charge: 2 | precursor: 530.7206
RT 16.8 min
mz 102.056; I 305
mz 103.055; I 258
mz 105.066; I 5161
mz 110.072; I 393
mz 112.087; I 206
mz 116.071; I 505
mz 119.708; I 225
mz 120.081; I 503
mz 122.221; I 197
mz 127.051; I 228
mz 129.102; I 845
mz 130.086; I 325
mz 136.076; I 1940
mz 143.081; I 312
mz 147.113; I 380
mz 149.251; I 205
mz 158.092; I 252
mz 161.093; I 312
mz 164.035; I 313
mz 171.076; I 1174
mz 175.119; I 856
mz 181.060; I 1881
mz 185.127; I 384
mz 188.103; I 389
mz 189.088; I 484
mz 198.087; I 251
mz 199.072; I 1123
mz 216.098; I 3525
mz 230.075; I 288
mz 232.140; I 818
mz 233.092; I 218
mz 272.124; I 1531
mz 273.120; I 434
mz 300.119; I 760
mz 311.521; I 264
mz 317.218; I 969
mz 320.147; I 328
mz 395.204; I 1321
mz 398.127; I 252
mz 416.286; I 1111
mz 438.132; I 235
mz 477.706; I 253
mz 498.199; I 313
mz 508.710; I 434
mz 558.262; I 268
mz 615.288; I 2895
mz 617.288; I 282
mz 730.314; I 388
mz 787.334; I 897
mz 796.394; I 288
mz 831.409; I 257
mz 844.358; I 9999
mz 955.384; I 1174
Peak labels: 175.119 [y1 +R] | 232.140 [y2 +G] | 395.204 [y3 +Y] | 558.262 [y4 +Y] | 615.288 [y5 +G] | 730.314 [y6 +D] | 787.334 [y7 +G] | 844.358 [y8 +G] | 216.098 [b2 +SQ] | 273.120 [b3 +G] | 158.092 [y1-17] | 955.384 [y9-17] | 477.706 [y9-18^2+] | 198.087 [b2-18] | 199.072 [b2-17] | 188.103 [a2] | 230.075 [internal-GGD] | 112.087 [imm. R-17] | 136.076 [imm. Y]
Possible peptides:
1) SQGGDGYYGR via the M+1 peak (fairly high, 85%)
Theoretical neutral mass: 1058.4417 Da | Backbone bonds with an ion: 8 of 9 | Order not shown by the fragments: S1-Q2

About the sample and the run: The sample comes from Homo sapiens. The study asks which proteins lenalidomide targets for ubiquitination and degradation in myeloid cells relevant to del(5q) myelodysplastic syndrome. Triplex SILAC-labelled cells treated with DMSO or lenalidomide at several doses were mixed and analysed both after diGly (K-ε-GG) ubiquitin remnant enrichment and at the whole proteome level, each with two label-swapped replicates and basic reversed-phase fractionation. Recorded for this sample: extract: whole proteome; method: triplex SILAC (light/medium/heavy), basic reversed-phase fractionation, Q Exactive; silac mix: light DMSO, medium lenalidomide 1 uM, heavy lenalidomide 10 uM; fraction: 06. The protease here was trypsin. Dissociation method: HCD.